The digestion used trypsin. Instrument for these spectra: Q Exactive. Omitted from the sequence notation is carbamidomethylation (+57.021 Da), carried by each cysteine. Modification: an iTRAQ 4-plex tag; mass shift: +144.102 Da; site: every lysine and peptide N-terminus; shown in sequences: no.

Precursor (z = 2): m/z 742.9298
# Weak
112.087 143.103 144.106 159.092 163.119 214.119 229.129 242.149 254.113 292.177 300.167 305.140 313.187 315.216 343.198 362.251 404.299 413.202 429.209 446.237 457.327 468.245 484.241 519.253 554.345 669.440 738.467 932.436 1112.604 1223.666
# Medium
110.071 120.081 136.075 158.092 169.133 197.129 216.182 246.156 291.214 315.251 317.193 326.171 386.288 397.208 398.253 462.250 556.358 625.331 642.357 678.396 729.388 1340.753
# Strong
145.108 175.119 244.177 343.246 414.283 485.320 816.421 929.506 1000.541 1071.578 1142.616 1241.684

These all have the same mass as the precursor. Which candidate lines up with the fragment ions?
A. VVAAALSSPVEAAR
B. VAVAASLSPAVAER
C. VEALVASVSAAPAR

Answer: A (VVAAALSSPVEAAR).

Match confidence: near certain, 99%
Explained peaks:
  112.087 imm R-NH3
  145.108 cleaved tag
  158.092 y1-NH3
  169.133 internal-PV-CO
  175.119 y1
  197.129 internal-PV
  214.119 internal-AAA
  216.182 a1
  229.129 y2-NH3
  242.149 internal-VAA
  244.177 b1
  246.156 y2
  300.167 y3-NH3
  313.187 internal-VAAA
  315.251 a2
  317.193 y3
  326.171 internal-PVE
  343.198 internal-AALS
  343.246 b2
  386.288 a3
  397.208 internal-PVEA
  413.202 internal-SPVE
  414.283 b3
  429.209 y4-NH3
  446.237 y4
  457.327 a4
  468.245 internal-PVEAA
  485.320 b4
  556.358 b5
  625.331 y6-NH3
  642.357 y6
  669.440 b6
  729.388 y7
  738.467 b7-H2O
  816.421 y8
  929.506 y9
  1000.541 y10
  1071.578 y11
  1142.616 y12
  1223.666 y13-H2O
  1241.684 y13